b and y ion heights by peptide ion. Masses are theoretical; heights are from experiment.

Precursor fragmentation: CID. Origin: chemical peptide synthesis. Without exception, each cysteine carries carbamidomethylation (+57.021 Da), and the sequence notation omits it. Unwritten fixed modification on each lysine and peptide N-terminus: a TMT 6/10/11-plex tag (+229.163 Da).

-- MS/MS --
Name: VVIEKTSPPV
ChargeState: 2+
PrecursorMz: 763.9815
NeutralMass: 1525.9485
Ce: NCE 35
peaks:
215.139:2 y2
312.192:37 y3
329.239:10 b1
399.224:2 y4
428.307:10 b2
429.268:2 y6++
500.271:2 y5
514.349:11 b5++
541.391:7 b3
564.873:14 b6++
599.866:21 y9++
608.389:100 b7++
656.916:7 b8++
670.434:22 b4
705.442:16 b9++
857.529:8 y6
986.572:8 y7
1027.692:3 b5
1099.656:9 y8
1128.739:7 b6
1198.724:18 y9
1215.771:58 b7

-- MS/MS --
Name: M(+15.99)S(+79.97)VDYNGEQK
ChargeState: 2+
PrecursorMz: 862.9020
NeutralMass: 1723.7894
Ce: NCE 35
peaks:
376.276:11 y1
377.206:7 b1
504.334:18 y2
544.204:6 b2
633.377:4 y3
643.272:1 b3
674.803:2 y9++
690.398:17 y4
758.299:40 b4
804.441:79 y5
921.363:8 b5
967.505:100 y6
1035.406:7 b6
1082.532:49 y7
1092.427:2 b7
1181.600:35 y8
1221.470:9 b8
1348.598:6 y9
1349.528:8 b9

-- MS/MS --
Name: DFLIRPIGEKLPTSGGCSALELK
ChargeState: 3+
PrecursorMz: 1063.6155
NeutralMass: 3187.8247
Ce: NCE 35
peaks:
345.197:28 b1
376.276:52 y1
489.360:45 y2
492.266:10 b2
605.350:28 b3
618.402:28 y3
635.871:7 b9++
676.358:7 y11++
718.434:21 b4
724.884:7 y12++
731.486:28 y4
781.427:21 y13++
802.524:17 y5
814.500:69 b10++
871.042:100 b11++
874.535:28 b5
889.556:24 y6
919.569:14 b12++
960.055:34 y14++
970.093:24 b13++
971.588:14 b6
1013.609:34 b14++
1024.577:24 y15++
1042.119:86 b15++
1049.586:24 y7
1053.088:14 y16++
1084.672:14 b7
1106.608:28 y8
1109.630:7 y17++
1141.693:10 b8
1150.646:10 b17++
1158.156:34 y18++
1163.629:31 y9
1194.161:10 b18++
1229.680:59 b19++
1236.206:17 y19++
1250.661:28 y10
1270.736:34 b9
1286.222:28 b20++
1292.748:21 y20++
1349.291:10 y21++
1350.743:93 b21++
1351.709:41 y11
1407.285:28 b22++
1422.825:65 y22++
1448.762:86 y12
1561.846:10 y13
1741.078:14 b11

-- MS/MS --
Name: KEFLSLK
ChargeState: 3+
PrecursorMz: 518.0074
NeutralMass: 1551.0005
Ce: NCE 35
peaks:
294.218:10 b1++
345.242:59 y4++
358.739:100 b2++
376.276:38 y1
418.776:34 y5++
432.273:83 b3++
488.815:59 b4++
489.360:59 y2
532.331:52 b5++
576.392:83 y3
587.428:7 b1
588.873:21 b6++
689.476:72 y4
716.471:3 b2
836.544:31 y5
863.539:3 b3
965.587:10 y6
976.623:3 b4
1063.655:3 b5

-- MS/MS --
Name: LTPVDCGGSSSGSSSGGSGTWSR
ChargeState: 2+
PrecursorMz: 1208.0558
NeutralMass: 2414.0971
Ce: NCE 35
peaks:
343.254:4 b1
444.302:22 b2
448.230:2 y3
541.355:2 b3
549.278:1 y4
606.299:4 y5
640.423:7 b4
693.331:3 y6
750.353:3 y7
755.450:86 b5
807.374:7 y8
830.834:2 y18++
888.348:2 y19++
894.406:6 y9
915.481:7 b6
937.882:2 y20++
972.502:4 b7
981.438:7 y10
986.409:6 y21++
1029.524:6 b8
1036.932:7 y22++
1068.470:6 y11
1116.556:6 b9
1125.492:12 y12
1212.524:3 y13
1290.620:4 b11
1299.556:8 y14
1347.641:3 b12
1386.588:7 y15
1434.673:4 b13
1443.609:5 y16
1500.631:11 y17
1521.705:3 b14
1608.737:3 b15
1660.662:100 y18
1665.759:3 b16
1722.780:2 b17
1775.689:13 y19
1809.812:2 b18
1866.834:1 b19
1874.757:2 y20
1967.881:3 b20
1971.810:36 y21

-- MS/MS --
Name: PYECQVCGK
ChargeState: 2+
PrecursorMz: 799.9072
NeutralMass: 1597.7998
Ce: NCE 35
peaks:
327.223:1 b1
376.276:18 y1
433.297:33 y2
490.286:32 b2
593.328:94 y3
619.329:87 b3
692.396:47 y4
779.360:31 b4
820.455:19 y5
907.418:65 b5
980.485:100 y6
1006.487:56 b6
1109.528:41 y7
1166.517:26 b7
1223.539:13 b8
1272.591:17 y8

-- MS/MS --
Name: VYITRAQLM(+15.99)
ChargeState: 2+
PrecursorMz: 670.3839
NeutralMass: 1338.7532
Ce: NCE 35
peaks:
279.137:10 y2
329.239:41 b1
407.196:2 y3
431.771:16 b5++
467.290:6 b6++
478.233:3 y4
492.302:23 b2
506.268:4 y8++
531.319:39 b7++
587.861:100 b8++
605.386:50 b3
634.334:6 y5
706.434:11 b4
735.382:18 y6
848.466:20 y7
862.535:5 b5
933.572:4 b6
1011.529:76 y8
1061.630:10 b7
1174.715:9 b8

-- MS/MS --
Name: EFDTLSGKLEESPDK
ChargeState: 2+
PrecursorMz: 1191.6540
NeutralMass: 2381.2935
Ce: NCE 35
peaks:
359.213:5 b1
376.276:52 y1
491.303:3 y2
506.281:7 b2
588.355:35 y3
621.308:65 b3
668.879:4 b8++
675.387:45 y4
702.411:3 y8++
722.356:16 b4
725.421:3 b9++
730.922:7 y9++
774.438:14 y10++
789.943:8 b10++
804.430:22 y5
830.980:7 y11++
835.440:17 b5
854.464:13 b11++
881.504:93 y12++
897.980:12 b12++
922.472:13 b6
933.473:21 y6
939.017:11 y13++
946.506:4 b13++
979.493:7 b7
1004.020:100 b14++
1012.551:38 y14++
1046.557:28 y7
1336.751:29 b8
1403.815:7 y8
1449.835:21 b9
1460.836:19 y9
1547.868:26 y10
1578.878:28 b10
1660.952:5 y11
1707.921:48 b11
1762.000:37 y12
1794.953:17 b12
1877.027:3 y13

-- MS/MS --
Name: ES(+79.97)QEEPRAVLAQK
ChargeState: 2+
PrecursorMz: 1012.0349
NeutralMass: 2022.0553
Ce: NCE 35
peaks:
359.213:7 b1
376.276:13 y1
504.334:6 y2
526.211:3 b2
556.361:17 y8++
575.371:8 y3
620.882:2 y9++
654.270:2 b3
668.311:1 b9++
685.404:13 y10++
688.456:12 y4
749.433:8 y11++
760.371:4 b11++
783.312:18 b4
787.524:5 y5
824.401:12 b12++
832.932:22 y12++
858.561:10 y6
912.355:49 b5
1111.715:100 y8
1165.509:2 b7
1236.546:2 b8
1240.757:20 y9
1335.614:7 b9
1369.800:6 y10
1448.698:5 b10
1497.859:7 y11
1519.735:4 b11
1647.794:5 b12
1664.857:4 y12

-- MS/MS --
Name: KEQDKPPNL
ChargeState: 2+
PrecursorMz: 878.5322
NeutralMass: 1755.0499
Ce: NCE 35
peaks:
343.198:1 y3
440.250:15 y4
480.282:2 b4++
587.428:8 b1
658.911:25 b5++
707.437:11 b6++
716.471:9 b2
755.963:2 b7++
797.508:80 y5
812.985:21 b8++
844.529:4 b3
912.535:2 y6
959.556:100 b4
1040.594:5 y7
1169.636:5 y8
1316.814:19 b5

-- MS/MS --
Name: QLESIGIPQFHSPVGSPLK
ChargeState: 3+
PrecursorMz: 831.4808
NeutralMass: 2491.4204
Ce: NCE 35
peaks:
358.229:4 b1
376.276:11 y1
463.797:3 y7++
471.313:3 b2
489.360:3 y2
507.313:3 y8++
575.843:8 y9++
586.413:21 y3
600.355:8 b3
649.377:6 y10++
673.445:9 y4
687.387:4 b4
713.406:2 y11++
730.466:19 y5
740.411:21 b11++
761.933:31 y12++
783.927:100 b12++
800.472:18 b5
846.985:1 y14++
857.493:17 b6
881.988:14 b14++
903.527:3 y15++
910.499:6 b15++
926.587:81 y7
947.043:8 y16++
954.015:9 b16++
970.577:63 b7
1002.541:3 b17++
1011.565:3 y17++
1013.619:28 y8
1059.083:6 b18++
1067.630:4 b8
1150.678:7 y9
1195.688:8 b9
1297.747:2 y10
1342.757:10 b10
1479.816:2 b11
1522.858:2 y12

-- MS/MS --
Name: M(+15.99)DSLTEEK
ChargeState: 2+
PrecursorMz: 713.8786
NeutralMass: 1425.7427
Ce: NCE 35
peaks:
376.276:37 y1
377.206:11 b1
492.233:31 b2
505.318:39 y2
579.265:5 b3
634.361:19 y3
692.349:18 b4
735.409:27 y4
793.396:5 b5
848.493:15 y5
922.439:16 b6
935.525:100 y6
1050.552:24 y7
1051.482:22 b7

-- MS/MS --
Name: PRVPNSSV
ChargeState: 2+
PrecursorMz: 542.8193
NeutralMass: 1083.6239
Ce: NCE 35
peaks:
205.118:9 y2
292.150:6 y3
340.226:6 b4++
397.248:19 b5++
406.193:10 y4
440.764:69 b6++
483.324:29 b2
484.280:100 b7++
503.246:43 y5
582.393:24 b3
602.314:10 y6
679.445:4 b4
758.416:3 y7
793.488:19 b5
880.520:14 b6
967.552:7 b7